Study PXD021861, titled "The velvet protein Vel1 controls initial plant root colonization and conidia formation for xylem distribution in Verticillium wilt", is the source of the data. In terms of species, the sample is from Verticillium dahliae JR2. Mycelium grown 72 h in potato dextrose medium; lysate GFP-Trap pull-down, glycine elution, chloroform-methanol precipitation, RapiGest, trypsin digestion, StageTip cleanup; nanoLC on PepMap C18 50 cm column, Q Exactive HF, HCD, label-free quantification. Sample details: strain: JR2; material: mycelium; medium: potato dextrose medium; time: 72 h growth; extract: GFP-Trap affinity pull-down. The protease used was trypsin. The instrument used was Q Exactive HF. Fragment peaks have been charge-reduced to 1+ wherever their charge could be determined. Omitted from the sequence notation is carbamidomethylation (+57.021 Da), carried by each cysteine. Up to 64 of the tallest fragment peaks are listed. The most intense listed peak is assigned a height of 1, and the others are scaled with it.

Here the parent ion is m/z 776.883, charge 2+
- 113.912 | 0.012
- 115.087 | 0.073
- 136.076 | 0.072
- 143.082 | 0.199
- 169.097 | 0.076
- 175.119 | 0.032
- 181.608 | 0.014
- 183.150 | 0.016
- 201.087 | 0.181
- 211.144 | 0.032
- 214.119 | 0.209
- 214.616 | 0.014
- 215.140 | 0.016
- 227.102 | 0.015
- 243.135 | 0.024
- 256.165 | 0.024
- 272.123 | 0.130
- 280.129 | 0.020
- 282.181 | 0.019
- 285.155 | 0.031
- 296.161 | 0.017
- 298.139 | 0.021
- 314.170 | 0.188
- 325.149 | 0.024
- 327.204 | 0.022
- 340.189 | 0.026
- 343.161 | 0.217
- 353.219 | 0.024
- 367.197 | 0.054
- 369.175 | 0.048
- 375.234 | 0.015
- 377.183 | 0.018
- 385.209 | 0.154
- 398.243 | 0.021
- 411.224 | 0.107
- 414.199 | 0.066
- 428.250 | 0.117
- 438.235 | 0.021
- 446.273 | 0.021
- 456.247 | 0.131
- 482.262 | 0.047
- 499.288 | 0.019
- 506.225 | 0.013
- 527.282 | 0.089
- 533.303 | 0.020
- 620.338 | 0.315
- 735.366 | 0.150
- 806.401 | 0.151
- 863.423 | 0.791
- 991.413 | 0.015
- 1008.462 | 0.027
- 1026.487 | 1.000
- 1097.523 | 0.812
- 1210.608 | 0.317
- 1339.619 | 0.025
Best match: AAAELAYGADSSALSR
Conf.: very strong, 99%
Formula: C65H105N19O25
Monoisotopic mass: 1551.7529 Da
Neutral mass: 1551.751 Da
Residues whose order the peaks leave open: L14-S15
Fragment annotation:
- a2, 115.09
- immonium Y, 136.08
- b2, 143.08
- y1, 175.12
- AE internal, 201.09
- b3, 214.12
- EL-28 internal, 215.14
- EL internal, 243.14
- AAE internal, 272.12
- AEL-18 internal, 296.16
- AEL internal, 314.17
- b4-18, 325.15
- b4, 343.16
- y3, 375.23
- AAEL internal, 385.21
- a5, 428.25
- b5-18, 438.24
- y4, 446.27
- b5, 456.25
- a6, 499.29
- b6, 527.28
- y5, 533.30
- y6, 620.34
- y7, 735.37
- y8, 806.40
- y9, 863.42
- y10, 1026.49
- y11, 1097.52
- y12, 1210.61